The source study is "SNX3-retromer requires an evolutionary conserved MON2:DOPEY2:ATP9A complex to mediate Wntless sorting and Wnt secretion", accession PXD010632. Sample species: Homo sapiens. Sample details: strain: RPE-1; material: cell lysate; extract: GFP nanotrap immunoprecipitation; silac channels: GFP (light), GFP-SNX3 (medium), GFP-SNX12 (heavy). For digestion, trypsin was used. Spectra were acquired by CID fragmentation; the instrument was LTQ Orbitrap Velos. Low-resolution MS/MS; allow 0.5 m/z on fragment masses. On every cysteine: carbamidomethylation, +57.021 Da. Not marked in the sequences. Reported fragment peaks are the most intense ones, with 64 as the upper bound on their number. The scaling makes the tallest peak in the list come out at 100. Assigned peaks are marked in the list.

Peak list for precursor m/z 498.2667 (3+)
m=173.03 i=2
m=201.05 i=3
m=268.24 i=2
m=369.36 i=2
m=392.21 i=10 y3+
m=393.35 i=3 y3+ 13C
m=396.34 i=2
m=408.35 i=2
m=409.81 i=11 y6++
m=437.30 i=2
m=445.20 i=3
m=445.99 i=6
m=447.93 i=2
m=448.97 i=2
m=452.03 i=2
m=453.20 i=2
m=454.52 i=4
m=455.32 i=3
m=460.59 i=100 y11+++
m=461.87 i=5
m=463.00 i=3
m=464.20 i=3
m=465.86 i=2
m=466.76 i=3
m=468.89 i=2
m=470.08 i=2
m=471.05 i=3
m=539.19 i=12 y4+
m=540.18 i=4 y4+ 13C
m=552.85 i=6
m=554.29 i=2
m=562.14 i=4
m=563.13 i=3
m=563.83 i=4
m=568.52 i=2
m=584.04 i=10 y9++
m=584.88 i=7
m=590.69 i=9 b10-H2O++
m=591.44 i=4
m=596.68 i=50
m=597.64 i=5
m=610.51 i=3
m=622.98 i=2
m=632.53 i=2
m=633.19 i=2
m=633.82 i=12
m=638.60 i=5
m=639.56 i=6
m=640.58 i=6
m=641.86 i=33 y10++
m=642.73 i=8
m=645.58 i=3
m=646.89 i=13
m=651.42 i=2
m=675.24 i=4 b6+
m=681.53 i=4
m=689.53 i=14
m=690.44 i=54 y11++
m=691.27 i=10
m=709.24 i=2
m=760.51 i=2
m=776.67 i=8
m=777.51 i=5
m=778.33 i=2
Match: LPDGYEFK[+4.0251]FPNR[+6.0201]
P(correct): 98%
Not ruled out: nothing close
Modifications: a SILAC label on K8 and a heavy SILAC label on R12
Elemental formula: C64[13C]6H95[2H]4N17O19
Intensity explained: 49%
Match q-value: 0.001
Protein match: Galectin-1 (LGALS1, P09382)
Protein's organism: Homo sapiens
Precursor neutral mass: 1491.778 Da
Order taken from the database: G4-E6, F7-K8, P10-R12